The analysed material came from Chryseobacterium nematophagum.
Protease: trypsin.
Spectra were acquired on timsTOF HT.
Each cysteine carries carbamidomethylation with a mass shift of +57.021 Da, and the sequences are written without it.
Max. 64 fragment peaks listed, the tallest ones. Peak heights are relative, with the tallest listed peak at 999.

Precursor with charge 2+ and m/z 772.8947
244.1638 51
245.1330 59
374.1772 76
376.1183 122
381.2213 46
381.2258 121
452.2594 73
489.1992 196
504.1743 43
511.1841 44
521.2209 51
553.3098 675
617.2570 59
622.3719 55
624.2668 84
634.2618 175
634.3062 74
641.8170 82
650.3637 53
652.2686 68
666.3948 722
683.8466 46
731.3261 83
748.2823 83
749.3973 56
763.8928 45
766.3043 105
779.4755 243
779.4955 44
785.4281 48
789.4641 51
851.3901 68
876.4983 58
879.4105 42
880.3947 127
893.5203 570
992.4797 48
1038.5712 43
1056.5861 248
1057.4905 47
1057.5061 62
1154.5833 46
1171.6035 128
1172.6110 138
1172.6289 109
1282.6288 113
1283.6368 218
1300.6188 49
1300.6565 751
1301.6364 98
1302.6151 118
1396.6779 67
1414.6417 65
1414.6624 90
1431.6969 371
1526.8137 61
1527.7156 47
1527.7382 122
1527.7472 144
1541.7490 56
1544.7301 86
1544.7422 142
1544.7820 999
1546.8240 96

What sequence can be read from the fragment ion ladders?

The neutral mass calculated from the precursor m/z 772.8947 and charge 2+ is 1543.775 Da.

y fragments, read from the C-terminus, starting with one water and one proton (19.018):
y2 244.1638: +225.1460 = possibly K + P (order not shown)
y3 381.2258: +137.0620 = H
y4 452.2594: +71.0336 = A
y5 553.3098: +101.0504 = T
y6 666.3948: +113.0850 = L/I
y7 779.4755: +113.0807 = L/I
y8 893.5203: +114.0448 = N
y9 1056.5861: +163.0658 = Y
y10 1171.6035: +115.0174 = D
y11 1300.6565: +129.0530 = E
y12 1431.6969: +131.0404 = M
Last y ion to whole peptide (MH+): 113.09 = L/I

b-ion series, N-terminus onward, starting at 1.007 (a proton):
b2 245.1330: +244.1257 = possibly F + P, or L/I + M (order not shown)
b3 374.1772: +129.0442 = E
b4 489.1992: +115.0220 = D
b5 652.2686: +163.0694 = Y
b6 766.3043: +114.0357 = N
b8 992.4797: +226.1754 = a gap consistent with L/I + L/I
b? 1301.6364: +309.1567 = an unread stretch
Delta (MH+ - H2O - last b): 225.14 = possibly K + P (order not shown)

Result: LMEDYNLLTAH(225.1460 Da), incomplete where a mass is shown. I and L are not distinguished.

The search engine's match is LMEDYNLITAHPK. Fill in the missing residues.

PK accounts for the 225.1460 gap (calc. 225.148).
Total: 1543.770 Da calculated, 1543.775 Da from the precursor.

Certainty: confident
What each peak is: y2+ 244.16, b2+ 245.13, b3+ 374.18, internal-MED 376.12, y3+ 381.23, y4+ 452.26, b4+ 489.20, y5+ 553.31, a5+ 624.27, b5-H2O+ 634.26, y11-H2O++ 641.82, b5+ 652.27, y6+ 666.39, precursor-H2O++ 763.89, b6+ 766.30, y7+ 779.48, y8-NH3+ 876.50, y8+ 893.52, b8+ 992.48, y9-H2O+ 1038.57, y9+ 1056.59, y10-NH3+ 1154.58, y10+ 1171.60, y10+ 13C 1172.61, y11-H2O+ 1282.63, y11-NH3+ 1283.64, y11+ 1300.66, b11+ 1301.64, y12-NH3+ 1414.66, y12+ 1431.70, precursor+ 1544.78